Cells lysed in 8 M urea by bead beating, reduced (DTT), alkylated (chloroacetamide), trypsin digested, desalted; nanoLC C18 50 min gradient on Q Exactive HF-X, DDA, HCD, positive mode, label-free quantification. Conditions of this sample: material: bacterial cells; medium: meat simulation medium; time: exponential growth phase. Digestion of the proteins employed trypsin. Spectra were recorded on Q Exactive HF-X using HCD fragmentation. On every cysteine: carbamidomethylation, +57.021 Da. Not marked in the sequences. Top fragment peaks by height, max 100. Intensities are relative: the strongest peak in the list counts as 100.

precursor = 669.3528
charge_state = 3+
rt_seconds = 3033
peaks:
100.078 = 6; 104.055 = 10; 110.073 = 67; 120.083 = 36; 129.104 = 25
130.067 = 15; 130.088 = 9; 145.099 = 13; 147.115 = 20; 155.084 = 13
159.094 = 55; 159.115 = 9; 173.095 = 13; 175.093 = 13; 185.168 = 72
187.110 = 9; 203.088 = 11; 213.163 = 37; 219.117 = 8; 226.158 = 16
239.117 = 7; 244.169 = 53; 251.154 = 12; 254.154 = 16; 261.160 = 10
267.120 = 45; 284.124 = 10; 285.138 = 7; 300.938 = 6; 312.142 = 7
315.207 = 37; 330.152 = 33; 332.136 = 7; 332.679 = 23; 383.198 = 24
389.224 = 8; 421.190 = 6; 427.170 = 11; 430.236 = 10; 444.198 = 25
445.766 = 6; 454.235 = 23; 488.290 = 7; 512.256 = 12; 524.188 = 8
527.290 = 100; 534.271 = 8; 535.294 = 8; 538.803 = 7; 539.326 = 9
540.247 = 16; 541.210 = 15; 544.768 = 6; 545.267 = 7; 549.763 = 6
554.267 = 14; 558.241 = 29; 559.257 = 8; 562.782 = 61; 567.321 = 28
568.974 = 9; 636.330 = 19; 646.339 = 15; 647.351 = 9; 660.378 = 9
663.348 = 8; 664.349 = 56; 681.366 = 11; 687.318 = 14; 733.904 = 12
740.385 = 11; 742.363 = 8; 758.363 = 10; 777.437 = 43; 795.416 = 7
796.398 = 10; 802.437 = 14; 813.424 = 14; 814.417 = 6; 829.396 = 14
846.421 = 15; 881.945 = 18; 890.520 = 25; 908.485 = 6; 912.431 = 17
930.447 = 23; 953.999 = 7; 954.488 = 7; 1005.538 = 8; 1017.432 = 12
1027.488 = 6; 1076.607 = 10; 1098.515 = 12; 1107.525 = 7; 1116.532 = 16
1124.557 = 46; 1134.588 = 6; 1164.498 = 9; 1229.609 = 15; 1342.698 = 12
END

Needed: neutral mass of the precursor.
With 1.00728 as the proton mass, (m/z − 1.00728) × 3 = 2005.037 Da.

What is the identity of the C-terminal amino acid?
Lysine (K).

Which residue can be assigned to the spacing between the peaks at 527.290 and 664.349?
For a gap of 137.059, the match is histidine (H), with residue mass 137.059.

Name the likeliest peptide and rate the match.
VSDTHFAATWLLHPDAPK, 0.99

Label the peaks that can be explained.
110.073 imm(H), 120.083 imm(F), 129.104 y1-H2O, 130.088 y1-NH3, 145.099 int. AT-CO, 147.115 y1, 155.084 int. AT-H2O, 159.094 imm(W), 159.115 a2, 173.095 int. AT, 187.110 b2, 219.117 int. FA, 226.158 y2-H2O, 239.117 int. TH, 244.169 y2, 251.154 int. LH, 284.124 b3-H2O, 285.138 int. HF, 315.207 y3, 332.679 y6²⁺, 389.224 y7²⁺, 421.190 int. HPDA, 430.236 y4, 445.766 y8²⁺, 512.256 a5, 527.290 y5, 538.803 y9²⁺, 540.247 b5, 549.763 b10-H2O²⁺, 568.974 y15³⁺, 636.330 y17³⁺, 646.339 y6-H2O, 660.378 y12²⁺, 663.348 precursor-H2O³⁺, 664.349 y6, 687.318 b6, 733.904 y13²⁺, 740.385 b13²⁺, 758.363 b7, 777.437 y7, 802.437 y14²⁺, 829.396 b8, 846.421 b15²⁺, 881.945 b16²⁺, 890.520 y8, 912.431 b9-H2O, 930.447 b9, 953.999 y17²⁺, 1076.607 y9, 1098.515 b10-H2O, 1116.532 b10, 1229.609 b11, 1342.698 b12